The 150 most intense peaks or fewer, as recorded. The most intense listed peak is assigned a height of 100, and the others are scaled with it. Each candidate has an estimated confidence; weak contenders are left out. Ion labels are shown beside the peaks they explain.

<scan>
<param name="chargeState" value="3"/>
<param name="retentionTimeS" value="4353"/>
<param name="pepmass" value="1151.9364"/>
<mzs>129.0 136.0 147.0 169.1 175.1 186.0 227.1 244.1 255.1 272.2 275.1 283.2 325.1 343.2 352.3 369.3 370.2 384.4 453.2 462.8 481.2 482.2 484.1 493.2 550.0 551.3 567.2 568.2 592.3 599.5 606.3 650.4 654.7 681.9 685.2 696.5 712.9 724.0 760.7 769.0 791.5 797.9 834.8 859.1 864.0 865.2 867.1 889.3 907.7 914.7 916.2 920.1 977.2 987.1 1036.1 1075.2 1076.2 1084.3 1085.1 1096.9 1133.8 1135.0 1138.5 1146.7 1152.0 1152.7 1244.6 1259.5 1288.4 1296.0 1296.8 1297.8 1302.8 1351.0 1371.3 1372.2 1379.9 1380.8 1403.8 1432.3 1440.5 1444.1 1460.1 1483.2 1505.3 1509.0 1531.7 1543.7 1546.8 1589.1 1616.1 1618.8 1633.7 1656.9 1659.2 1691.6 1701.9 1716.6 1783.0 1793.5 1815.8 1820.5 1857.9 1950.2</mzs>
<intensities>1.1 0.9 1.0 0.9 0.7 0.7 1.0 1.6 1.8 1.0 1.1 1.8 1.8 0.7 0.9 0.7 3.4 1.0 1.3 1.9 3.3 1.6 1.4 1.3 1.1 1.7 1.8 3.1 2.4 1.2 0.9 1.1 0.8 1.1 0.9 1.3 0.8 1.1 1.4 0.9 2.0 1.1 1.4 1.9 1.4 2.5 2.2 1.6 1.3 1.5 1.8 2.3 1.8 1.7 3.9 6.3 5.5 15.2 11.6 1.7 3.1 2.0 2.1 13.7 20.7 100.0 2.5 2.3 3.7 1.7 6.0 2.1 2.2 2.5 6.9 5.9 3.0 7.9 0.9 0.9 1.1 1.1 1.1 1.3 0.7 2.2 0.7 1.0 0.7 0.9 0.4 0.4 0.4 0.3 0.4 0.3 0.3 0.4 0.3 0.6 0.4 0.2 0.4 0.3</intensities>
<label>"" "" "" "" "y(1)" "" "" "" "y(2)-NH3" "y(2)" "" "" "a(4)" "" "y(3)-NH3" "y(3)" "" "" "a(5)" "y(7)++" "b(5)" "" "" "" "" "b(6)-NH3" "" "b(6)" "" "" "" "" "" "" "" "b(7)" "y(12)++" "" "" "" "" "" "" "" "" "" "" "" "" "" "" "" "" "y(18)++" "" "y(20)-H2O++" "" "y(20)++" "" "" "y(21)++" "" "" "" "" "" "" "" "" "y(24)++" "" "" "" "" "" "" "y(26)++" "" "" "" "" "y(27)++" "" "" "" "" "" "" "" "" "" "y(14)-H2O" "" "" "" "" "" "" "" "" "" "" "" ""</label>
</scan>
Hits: {"(-17.03)-QSGPQSQPAPLNVPPPAAPVLGTINDENRRPPR": 0.90}
Modified residues: cyclisation to pyroglutamate on the N-terminus; Elemental formula: C150H241N47O47; Monoisotopic mass: 3452.7913 Da; Error: -1.1 ppm; Matched intensity: 16%; Order taken from the database: Q1-Q5, P8-A9, P10-N12, P16-L21, G22-D26, E27-R30

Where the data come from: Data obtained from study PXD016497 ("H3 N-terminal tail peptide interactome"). The biological material was derived from Xenopus laevis. The sample: material: egg extract; extract: biotinylated H3.3 N-terminal tail peptide pull-down, streptavidin beads. The protease here was trypsin. Setup: Orbitrap Fusion, HCD. Fragment m/z values are accurate only to about 0.5.